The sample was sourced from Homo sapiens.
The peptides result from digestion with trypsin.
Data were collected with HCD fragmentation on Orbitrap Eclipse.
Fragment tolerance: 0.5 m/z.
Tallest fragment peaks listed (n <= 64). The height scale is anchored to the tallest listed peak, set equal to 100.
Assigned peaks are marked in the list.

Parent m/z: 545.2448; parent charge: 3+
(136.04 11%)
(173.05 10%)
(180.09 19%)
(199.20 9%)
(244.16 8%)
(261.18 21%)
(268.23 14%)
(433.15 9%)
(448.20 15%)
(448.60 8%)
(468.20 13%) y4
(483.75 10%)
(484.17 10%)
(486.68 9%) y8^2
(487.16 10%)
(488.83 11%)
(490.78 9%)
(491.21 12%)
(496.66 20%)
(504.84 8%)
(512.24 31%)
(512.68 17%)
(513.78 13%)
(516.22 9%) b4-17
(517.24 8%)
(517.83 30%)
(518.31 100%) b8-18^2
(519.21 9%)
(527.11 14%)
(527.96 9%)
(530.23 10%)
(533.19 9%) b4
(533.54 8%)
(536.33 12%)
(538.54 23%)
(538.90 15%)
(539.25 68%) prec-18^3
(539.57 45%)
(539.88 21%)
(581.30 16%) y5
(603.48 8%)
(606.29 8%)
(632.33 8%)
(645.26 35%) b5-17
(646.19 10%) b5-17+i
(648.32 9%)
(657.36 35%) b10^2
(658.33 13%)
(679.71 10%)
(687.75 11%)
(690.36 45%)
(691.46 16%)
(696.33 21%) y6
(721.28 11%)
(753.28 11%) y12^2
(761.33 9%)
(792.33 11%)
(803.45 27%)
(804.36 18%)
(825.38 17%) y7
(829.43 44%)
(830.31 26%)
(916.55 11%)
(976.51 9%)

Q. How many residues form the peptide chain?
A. 13 residues long.

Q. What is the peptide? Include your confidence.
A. QFRTEM(+15.99)EDLM(+15.99)SSK [99%]